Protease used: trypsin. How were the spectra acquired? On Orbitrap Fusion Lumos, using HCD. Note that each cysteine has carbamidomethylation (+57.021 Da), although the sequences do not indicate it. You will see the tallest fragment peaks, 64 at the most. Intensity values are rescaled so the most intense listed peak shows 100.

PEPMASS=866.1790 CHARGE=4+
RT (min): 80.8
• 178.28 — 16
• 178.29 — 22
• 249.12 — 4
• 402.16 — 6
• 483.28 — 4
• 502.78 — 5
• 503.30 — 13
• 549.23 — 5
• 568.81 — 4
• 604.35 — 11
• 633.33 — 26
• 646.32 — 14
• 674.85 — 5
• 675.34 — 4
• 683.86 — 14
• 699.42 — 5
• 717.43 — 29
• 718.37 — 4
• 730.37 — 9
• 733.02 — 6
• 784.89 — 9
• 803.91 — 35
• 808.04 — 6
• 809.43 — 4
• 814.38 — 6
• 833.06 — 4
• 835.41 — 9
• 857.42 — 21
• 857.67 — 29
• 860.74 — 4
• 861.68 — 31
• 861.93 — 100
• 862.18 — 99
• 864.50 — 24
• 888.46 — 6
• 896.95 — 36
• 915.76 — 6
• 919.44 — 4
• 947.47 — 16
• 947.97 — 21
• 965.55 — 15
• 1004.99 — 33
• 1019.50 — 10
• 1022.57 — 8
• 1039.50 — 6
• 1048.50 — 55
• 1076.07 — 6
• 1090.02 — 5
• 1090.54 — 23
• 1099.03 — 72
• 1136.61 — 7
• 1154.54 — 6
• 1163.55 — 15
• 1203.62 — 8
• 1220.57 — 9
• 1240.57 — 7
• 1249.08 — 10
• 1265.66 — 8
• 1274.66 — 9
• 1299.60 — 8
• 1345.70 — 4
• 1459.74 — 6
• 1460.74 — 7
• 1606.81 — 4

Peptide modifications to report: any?
No modification to report.

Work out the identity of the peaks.
646.32 y_5, 888.46 y_7 +NK, 1019.50 y_8 +M, 1090.54 y_9 +A, 1203.62 y_10 +I, 1274.66 y_11 +A, 1345.70 y_12 +A, 1459.74 y_13 +N, 730.37 y_13²⁺, 1606.81 y_14 +F, 803.91 y_14²⁺, 896.95 y_15²⁺ +W, 947.47 y_16²⁺ +T, 1004.99 y_17²⁺ +D, 1048.50 y_18²⁺ +S, 1099.03 y_19²⁺ +T, 733.02 y_19³⁺, 1163.55 y_20²⁺ +E, 1220.57 y_21²⁺ +N, 1249.08 y_22²⁺ +G, 833.06 y_22³⁺, 1299.60 y_23²⁺ +T, 915.76 y_24³⁺ +F, 503.30 b_4, 604.35 b_5 +T, 717.43 b_6 +L, 864.50 b_7 +F, 965.55 b_8 +T, 483.28 b_8²⁺, 1022.57 b_9 +G, 1136.61 b_10 +N, 568.81 b_10²⁺, 1265.66 b_11 +E, 633.33 b_11²⁺, 683.86 b_12²⁺ +T, 784.89 b_14²⁺ +SD, 835.41 b_15²⁺ +T, 1039.50 y_18-H2O²⁺, 1090.02 y_19-H2O²⁺, 1154.54 y_20-H2O²⁺, 1240.57 y_22-NH3²⁺, 699.42 b_6-H2O, 502.78 b_9-H2O²⁺, 674.85 b_12-H2O²⁺, 675.34 b_12-NH3²⁺, 718.37 b_13-H2O²⁺, 919.44 b_16-H2O²⁺, 861.68 prec-H2O⁴⁺, 861.93 prec-NH3⁴⁺, 249.12 internal-FT, 402.16 internal-TGNE, 862.18 prec-NH3⁴⁺ 13C, 947.97 y_16²⁺ 13C, 1460.74 y_13 13C

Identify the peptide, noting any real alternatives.
KNFITLFTGNETSDTWFNAAIAMNKPWSEK
Reliability: very strong, 99%
Not ruled out: none

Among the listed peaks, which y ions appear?
y5, y7, y8, y9, y10, y11, y12, y13, y14, y15, y16, y17, y18, y19, y20, y21, y22, y23 and y24.

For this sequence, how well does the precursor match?
The error is +3.1 ppm, given a calculated m/z of 866.1763.

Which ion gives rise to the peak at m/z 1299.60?
m/z 1299.60 is y_23²⁺: the last 23 residues (TGNETSDTWFNAAIAMNKPWSEK), charge 2+.

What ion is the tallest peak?
The signal at m/z 861.93 corresponds to prec-NH3⁴⁺, namely the whole peptide after loss of ammonia.